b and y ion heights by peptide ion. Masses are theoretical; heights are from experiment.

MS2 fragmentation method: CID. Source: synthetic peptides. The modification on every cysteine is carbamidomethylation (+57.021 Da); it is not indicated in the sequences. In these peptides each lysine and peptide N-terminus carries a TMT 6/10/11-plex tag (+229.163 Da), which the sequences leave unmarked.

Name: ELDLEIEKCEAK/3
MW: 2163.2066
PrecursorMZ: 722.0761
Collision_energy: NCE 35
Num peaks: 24
359.2128 120 b1
376.2757 90 y1
447.3128 190 y2
472.2969 60 b2
547.3256 440 y5++
576.3555 70 y3
587.3238 659 b3
611.8469 70 y6++
668.3890 400 y7++
700.4079 110 b4
714.9211 80 b8++
732.9103 50 y8++
736.3861 110 y4
789.4523 999 y9++
794.9365 60 b9++
829.4504 190 b5
846.9658 90 y10++
859.4578 300 b10++
894.9763 120 b11++
903.5078 290 y11++
942.5345 70 b6
1071.5771 120 b7
1093.6440 20 y5
1222.6865 20 y6

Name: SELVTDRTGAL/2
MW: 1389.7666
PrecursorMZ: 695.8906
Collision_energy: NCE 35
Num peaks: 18
317.2022 110 b1
446.2448 420 b2
473.2718 10 y9++
515.7902 280 b7++
517.3093 959 y5
559.3289 370 b3
566.3140 30 b8++
594.8247 80 b9++
630.3433 270 b10++
632.3362 70 y6
658.3973 500 b4
733.3839 220 y7
759.4450 150 b5
832.4523 270 y8
874.4719 999 b6
945.5364 360 y9
1030.5730 20 b7
1074.5790 140 y10

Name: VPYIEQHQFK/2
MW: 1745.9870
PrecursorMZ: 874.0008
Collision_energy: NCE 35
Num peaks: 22
329.2386 260 b1
376.2757 90 y1
523.3442 150 y2
579.8271 30 y7++
589.3547 50 b3
612.8323 20 b8++
651.4027 120 y3
661.3588 20 y8++
686.3666 10 b9++
702.4388 90 b4
709.8851 559 y9++
788.4617 200 y4
831.4814 160 b5
916.5202 110 y5
959.5400 80 b6
1045.5629 140 y6
1096.5989 60 b7
1158.6469 50 y7
1224.6575 60 b8
1321.7102 20 y8
1371.7258 60 b9
1418.7629 999 y9

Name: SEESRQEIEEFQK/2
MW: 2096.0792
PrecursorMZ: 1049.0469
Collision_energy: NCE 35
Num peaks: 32
376.2757 340 y1
446.2448 196 b2
473.7432 21 b6++
504.3343 268 y2
575.2874 330 b3
576.3109 41 y7++
651.4027 886 y3
659.3278 41 b9++
662.3195 93 b4
718.3907 31 y9++
723.8491 319 b10++
761.9068 999 y10++
780.4453 834 y4
797.3834 144 b11++
818.4205 309 b5
826.4281 412 y11++
861.4126 288 b12++
909.4879 494 y5
946.4791 113 b6
1022.5720 968 y6
1075.5217 669 b7
1151.6146 165 y7
1188.6058 247 b8
1279.6731 422 y8
1317.6484 917 b9
1435.7743 113 y9
1446.6910 917 b10
1522.8063 319 y10
1593.7594 299 b11
1651.8489 51 y11
1721.8180 494 b12
1780.8915 31 y12

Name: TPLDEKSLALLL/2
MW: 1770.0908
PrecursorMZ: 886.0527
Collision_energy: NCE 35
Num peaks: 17
331.2179 80 b1
541.3547 10 b3
558.3655 10 y8++
571.8447 30 b6++
615.3607 60 b7++
656.3817 270 b4
671.9028 150 b8++
672.4210 50 y10++
707.4213 420 b9++
720.9474 10 y11++
763.9633 999 b10++
785.4243 30 b5
820.5054 889 b11++
986.6812 40 y7
1115.7238 200 y8
1230.7506 20 y9
1440.8875 140 y11

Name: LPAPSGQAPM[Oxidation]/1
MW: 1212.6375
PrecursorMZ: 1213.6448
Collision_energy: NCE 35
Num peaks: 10
343.2543 10 b1
440.3070 10 b2
511.3441 110 b3
695.4290 50 b5
703.3079 200 y7
752.4504 40 b6
871.3978 649 y9
880.5090 370 b7
951.5461 999 b8
1048.5989 50 b9

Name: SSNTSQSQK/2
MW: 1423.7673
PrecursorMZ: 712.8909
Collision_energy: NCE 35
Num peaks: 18
317.2022 270 b1
376.2757 699 y1
403.7321 20 y5++
404.2343 200 b2
504.3343 310 y2
518.2772 340 b3
554.7935 30 y8++
591.3663 999 y3
619.3249 470 b4
706.3569 190 b5
719.4249 110 y4
806.4570 989 y5
834.4155 579 b6
907.5046 410 y6
921.4475 230 b7
1021.5475 460 y7
1049.5061 519 b8
1108.5796 589 y8

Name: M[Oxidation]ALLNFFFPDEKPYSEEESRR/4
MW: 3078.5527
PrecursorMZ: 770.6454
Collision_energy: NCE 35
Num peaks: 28
503.9335 30 y10+++
547.2947 110 y4
561.3268 30 b3
576.7676 20 y9++
585.2900 10 y12+++
617.6409 140 y13+++
666.6637 70 y14+++
674.4108 30 b4
715.6865 50 y15+++
755.3966 999 y10++
788.4538 60 b5
802.7236 20 y17+++
819.9179 70 y11++
877.4313 10 y12++
878.1130 10 y19+++
901.7921 20 y20+++
925.9577 320 y13++
935.5222 50 b6
964.5233 10 b12++
969.1543 30 b20+++
999.4919 120 y14++
1073.0261 80 y15++
1082.5906 30 b7
1146.5603 20 y16++
1202.6187 20 b16++
1203.5818 10 y17++
1229.6591 10 b8
1441.7388 10 b10

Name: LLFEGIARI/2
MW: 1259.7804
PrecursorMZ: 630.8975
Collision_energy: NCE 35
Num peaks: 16
288.2030 30 y2
343.2543 529 b1
359.2401 30 y3
403.2320 20 y7++
456.3383 380 b2
472.3242 40 y4
529.3456 969 y5
565.3502 909 b8++
603.4067 300 b3
658.3882 180 y6
732.4493 999 b4
789.4708 549 b5
805.4567 709 y7
902.5549 509 b6
918.5407 919 y8
973.5920 340 b7

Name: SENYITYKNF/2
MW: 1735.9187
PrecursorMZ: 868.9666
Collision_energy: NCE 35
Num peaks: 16
317.2022 40 b1
446.2448 110 b2
560.2878 120 b3
637.3871 150 y3
723.3511 270 b4
729.4056 529 b8++
786.4271 999 b9++
800.4504 170 y4
836.4351 380 b5
901.4981 350 y5
937.4828 130 b6
1014.5822 200 y6
1100.5461 80 b7
1177.6455 100 y7
1291.6884 150 y8
1420.7310 50 y9